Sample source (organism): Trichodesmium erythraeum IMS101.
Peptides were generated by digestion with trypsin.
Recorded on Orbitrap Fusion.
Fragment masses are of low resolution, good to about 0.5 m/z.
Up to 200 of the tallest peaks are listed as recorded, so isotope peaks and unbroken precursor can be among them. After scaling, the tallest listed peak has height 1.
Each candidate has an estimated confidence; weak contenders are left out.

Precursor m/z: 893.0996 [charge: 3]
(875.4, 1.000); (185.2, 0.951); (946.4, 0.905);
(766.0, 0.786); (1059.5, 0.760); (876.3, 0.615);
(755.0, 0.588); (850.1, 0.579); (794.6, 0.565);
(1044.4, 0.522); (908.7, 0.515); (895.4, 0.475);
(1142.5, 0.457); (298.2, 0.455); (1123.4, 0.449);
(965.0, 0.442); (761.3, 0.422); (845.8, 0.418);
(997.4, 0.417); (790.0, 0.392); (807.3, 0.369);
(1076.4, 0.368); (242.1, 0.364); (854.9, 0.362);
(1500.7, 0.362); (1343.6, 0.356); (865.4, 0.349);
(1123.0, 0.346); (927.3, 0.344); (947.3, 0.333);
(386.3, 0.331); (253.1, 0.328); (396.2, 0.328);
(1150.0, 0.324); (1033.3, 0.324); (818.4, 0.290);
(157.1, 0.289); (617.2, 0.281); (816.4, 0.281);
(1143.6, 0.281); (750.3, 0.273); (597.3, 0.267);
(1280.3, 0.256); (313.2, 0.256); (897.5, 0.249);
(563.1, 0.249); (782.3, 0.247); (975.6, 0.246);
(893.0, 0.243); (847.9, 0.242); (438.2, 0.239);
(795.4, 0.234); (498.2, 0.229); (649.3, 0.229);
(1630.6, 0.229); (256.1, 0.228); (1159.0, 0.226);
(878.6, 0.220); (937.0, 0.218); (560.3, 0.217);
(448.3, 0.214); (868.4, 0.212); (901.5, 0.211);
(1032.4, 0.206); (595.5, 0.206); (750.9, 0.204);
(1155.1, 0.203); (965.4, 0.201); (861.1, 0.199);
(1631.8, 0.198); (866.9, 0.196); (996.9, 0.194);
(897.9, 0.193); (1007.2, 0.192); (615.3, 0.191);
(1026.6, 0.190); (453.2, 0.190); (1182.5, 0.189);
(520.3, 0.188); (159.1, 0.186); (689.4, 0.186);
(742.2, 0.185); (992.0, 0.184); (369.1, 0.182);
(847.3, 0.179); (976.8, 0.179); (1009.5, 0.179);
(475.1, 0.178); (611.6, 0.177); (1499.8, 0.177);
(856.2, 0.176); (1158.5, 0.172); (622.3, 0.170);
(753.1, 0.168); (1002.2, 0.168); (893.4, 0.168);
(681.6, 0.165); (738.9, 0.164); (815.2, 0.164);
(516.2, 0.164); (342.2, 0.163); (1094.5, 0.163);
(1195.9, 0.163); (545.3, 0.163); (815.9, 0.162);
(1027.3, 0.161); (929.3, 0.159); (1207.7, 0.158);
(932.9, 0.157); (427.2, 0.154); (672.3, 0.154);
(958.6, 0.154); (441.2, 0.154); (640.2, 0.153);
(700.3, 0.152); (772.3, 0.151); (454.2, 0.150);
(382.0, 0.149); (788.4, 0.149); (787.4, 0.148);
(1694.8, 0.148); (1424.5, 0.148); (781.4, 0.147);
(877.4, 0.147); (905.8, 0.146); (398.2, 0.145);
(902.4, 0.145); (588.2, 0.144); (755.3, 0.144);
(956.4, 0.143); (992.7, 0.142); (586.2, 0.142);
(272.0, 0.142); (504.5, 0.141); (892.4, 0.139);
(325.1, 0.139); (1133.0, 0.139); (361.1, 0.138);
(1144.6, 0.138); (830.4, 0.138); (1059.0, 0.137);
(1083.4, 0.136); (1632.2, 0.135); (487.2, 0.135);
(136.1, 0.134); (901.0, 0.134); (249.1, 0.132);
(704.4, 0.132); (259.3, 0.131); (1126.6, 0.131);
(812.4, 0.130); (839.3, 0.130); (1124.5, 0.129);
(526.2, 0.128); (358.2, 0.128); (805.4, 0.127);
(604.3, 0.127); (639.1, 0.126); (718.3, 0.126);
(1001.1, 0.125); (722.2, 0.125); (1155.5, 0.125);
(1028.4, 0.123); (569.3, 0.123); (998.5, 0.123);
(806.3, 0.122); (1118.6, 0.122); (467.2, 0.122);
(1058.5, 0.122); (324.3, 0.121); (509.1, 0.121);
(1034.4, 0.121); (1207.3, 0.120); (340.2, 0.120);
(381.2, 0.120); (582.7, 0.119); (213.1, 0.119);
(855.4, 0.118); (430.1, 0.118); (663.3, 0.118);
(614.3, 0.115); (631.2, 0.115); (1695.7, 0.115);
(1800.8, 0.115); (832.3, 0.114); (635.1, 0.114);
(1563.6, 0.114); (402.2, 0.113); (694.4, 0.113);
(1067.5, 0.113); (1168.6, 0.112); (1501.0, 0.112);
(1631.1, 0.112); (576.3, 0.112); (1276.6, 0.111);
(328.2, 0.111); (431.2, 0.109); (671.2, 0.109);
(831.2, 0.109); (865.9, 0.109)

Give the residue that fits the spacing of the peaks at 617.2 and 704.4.
Measured gap 87.2 versus residue mass 87.0: a match to serine (S).

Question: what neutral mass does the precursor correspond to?
2676.277 Da, where the mass equals 3 times (m/z − 1.00728).

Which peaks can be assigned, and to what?
386.3 → y3 +PNR
560.3 → y5 +SS
617.2 → y6 +G
704.4 → y7 +S
761.3 → y8 +G
818.4 → y9 +G
875.4 → y10 +G
946.4 → y11 +A
1059.5 → y12 +I
1343.6 → y14 +HM(ox)
1563.6 → y16 +GY
782.3 → y16 2+
1694.8 → y17 +M
847.9 → y17 2+
897.5 → y18 2+ +V
932.9 → y19 2+ +A
997.4 → y21 2+ +GA
1032.4 → y22 2+ +A
1076.4 → y23 2+ +S
1126.6 → y24 2+ +T
1155.1 → y25 2+ +G
185.2 → b2 +IA
298.2 → b3 +L
614.3 → b7
157.1 → y1-H2O or a2
369.1 → b4 or y3-NH3
136.1 → immonium Y
876.3 → y10 M+1
947.3 → y11 M+1
1695.7 → y17 M+1

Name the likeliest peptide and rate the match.
IALAGTSAGAAVMGYHM(ox)IAGGGSGSSPNR
How sure: 90%
Next best: IALAGTSAGAAVM(ox)GYHMIAGGGSGSSPNR (10%)
The doubt is over which residue is modified.